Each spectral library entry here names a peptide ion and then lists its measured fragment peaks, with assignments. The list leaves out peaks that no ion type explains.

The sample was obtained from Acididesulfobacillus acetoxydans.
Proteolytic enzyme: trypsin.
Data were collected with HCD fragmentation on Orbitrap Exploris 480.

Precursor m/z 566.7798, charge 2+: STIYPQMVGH
104.054,"9" <imm(M)>
110.072,"36" <imm(H)>
136.077,"35" <imm(Y)>
156.078,"14" <y1>
161.094,"14" <a2>
189.088,"24" <b2>
213.100,"15" <y2>
284.162,"53" <b3-H2O>
302.173,"13" <b3>
312.168,"15" <y3>
334.664,"29" <y6^2>
357.163,"19" <int PQM>
443.211,"12" <y4>
456.234,"19" <int PQMV>
668.322,"100" <y6>
831.381,"35" <y7>
944.476,"10" <y8>
Conf.: almost certain

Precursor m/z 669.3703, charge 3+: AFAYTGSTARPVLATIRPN
120.081,"38" <imm(F)>
136.076,"19" <imm(Y)>
191.119,"63" <a2>
207.114,"9" <int AY-CO>
219.114,"58" <b2>
230.115,"6" <y2>
235.109,"3" <int AY>
265.122,"2" <int YT>
290.152,"29" <b3>
595.856,"2" <y11-NH3^2>
600.347,"4" <y5>
604.370,"5" <y11^2>
654.898,"5" <y12^2>
671.387,"4" <y6>
698.415,"11" <y13^2>
718.412,"13" <y14-NH3^2>
726.921,"66" <y14^2>
768.448,"6" <y15-H2O^2>
768.933,"19" <y15-NH3^2>
777.447,"100" <y15^2>
784.470,"3" <y7>
849.976,"8" <y16-H2O^2>
850.470,"19" <y16-NH3^2>
858.979,"79" <y16^2>
885.986,"28" <y17-NH3^2>
894.499,"92" <y17^2>
963.572,"3" <y9-NH3>
980.604,"11" <y9>
Conf.: almost certain

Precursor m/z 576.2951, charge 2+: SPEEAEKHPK
102.055,"16" <imm(E)>
110.072,"29" <imm(H)>
129.103,"88" <y1-H2O>
147.113,"38" <y1>
157.097,"27" <a2>
185.093,"38" <b2>
226.157,"15" <y2-H2O>
244.167,"100" <y2>
314.137,"18" <b3>
381.225,"21" <y3>
475.243,"21" <y8-H2O^2>
484.244,"14" <y8^2>
509.322,"16" <y4>
532.774,"79" <y9^2>
691.402,"21" <y6-H2O>
709.397,"30" <y6>
838.453,"83" <y7>
890.412,"73" <b8-H2O>
949.490,"18" <y8-H2O>
967.483,"45" <y8>
Conf.: almost certain